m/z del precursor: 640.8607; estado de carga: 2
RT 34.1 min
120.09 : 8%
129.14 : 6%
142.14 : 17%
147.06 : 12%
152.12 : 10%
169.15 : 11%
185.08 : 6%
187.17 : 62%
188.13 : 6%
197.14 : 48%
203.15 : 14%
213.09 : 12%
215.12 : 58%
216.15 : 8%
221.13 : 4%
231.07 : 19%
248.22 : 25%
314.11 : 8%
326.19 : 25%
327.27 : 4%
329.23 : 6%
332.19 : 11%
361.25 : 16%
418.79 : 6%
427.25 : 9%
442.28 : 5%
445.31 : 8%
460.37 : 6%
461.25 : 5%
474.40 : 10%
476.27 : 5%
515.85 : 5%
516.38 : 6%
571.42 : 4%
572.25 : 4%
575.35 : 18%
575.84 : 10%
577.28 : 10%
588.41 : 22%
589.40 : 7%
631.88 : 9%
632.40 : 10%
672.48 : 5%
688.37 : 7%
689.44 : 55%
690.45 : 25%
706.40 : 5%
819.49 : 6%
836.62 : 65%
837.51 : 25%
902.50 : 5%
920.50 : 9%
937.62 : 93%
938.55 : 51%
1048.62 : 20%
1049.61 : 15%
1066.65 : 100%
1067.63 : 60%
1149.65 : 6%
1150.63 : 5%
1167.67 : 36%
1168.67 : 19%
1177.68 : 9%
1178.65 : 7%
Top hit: LTETFTNLLTK
Probability correct: 0.99
Calculated mass: 1279.7024 Da
Mass error: +3.5 ppm
Intensity explained: 81%
Taxon: Nitrosopumilus maritimus
Precursor neutral mass: 1279.707 Da
Annotation: y1 at 147.06, y2 at 248.22, y3 at 361.25, y4 at 474.40, y5 at 588.41, y6 at 689.44, y7 at 836.62, y7++ at 418.79, y8 at 937.62, y9 at 1066.65, y10 at 1167.67, b2 at 215.12, b4 at 445.31, b8 at 920.50, y1-H2O at 129.14, y2-NH3 at 231.07, y5-NH3 at 571.42, y6-NH3 at 672.48, y7-NH3 at 819.49, y8-H2O++ at 460.37, y9-H2O at 1048.62, y10-H2O at 1149.65, b2-H2O at 197.14, b3-H2O at 326.19, b4-H2O at 427.25, b8-H2O at 902.50, a2 at 187.17, y10-H2O++ or b5-NH3 at 575.35, p-H2O++ at 631.88, Imm-F at 120.09, y5 isotope at 589.40, y6 isotope at 690.45, y7 isotope at 837.51, y8 isotope at 938.55, y9 isotope at 1067.63, y10 isotope at 1168.67

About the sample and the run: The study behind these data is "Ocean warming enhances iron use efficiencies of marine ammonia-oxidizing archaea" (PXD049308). The sample material stems from Nitrosopumilus maritimus SCM1. The sample: strain: SCM1; material: whole cells; medium: trace metal clean medium with 1 mM ammonia. Protease: trypsin. The experiment used Orbitrap Fusion as its mass spectrometer. Low-resolution MS/MS; allow 0.5 m/z on fragment masses.